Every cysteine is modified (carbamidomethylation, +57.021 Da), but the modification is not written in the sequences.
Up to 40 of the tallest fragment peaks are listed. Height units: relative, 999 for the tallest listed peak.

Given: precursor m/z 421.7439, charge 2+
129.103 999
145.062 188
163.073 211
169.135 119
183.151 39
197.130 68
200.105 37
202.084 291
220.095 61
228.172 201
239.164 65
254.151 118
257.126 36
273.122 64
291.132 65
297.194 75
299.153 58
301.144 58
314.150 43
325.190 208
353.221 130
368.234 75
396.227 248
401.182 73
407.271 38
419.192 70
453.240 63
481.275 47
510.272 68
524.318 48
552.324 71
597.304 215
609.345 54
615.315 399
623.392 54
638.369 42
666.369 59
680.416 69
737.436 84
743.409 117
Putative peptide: VKPVGAAGGS - 99%
Mods: none | Formula: C36H63N11O12 | Intensity explained: 60% | Bond coverage: 7 of 9
What each peak is:
145.062 → y2-18
163.073 → y2
169.135 → int(PV-28)
197.130 → int(PV)
200.105 → int(GAA)
202.084 → y3-18
220.095 → y3
228.172 → b2
254.151 → int(PVG)
257.126 → int(GAAG)
273.122 → y4-18
291.132 → y4
325.190 → int(PVGA)
396.227 → int(PVGAA)
401.182 → y6-18
407.271 → b4-17
419.192 → y6
597.304 → y8-18
615.315 → y8
623.392 → b7
680.416 → b8
737.436 → b9
743.409 → y9

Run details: The biological material was derived from Homo sapiens. Which fragmentation method? HCD.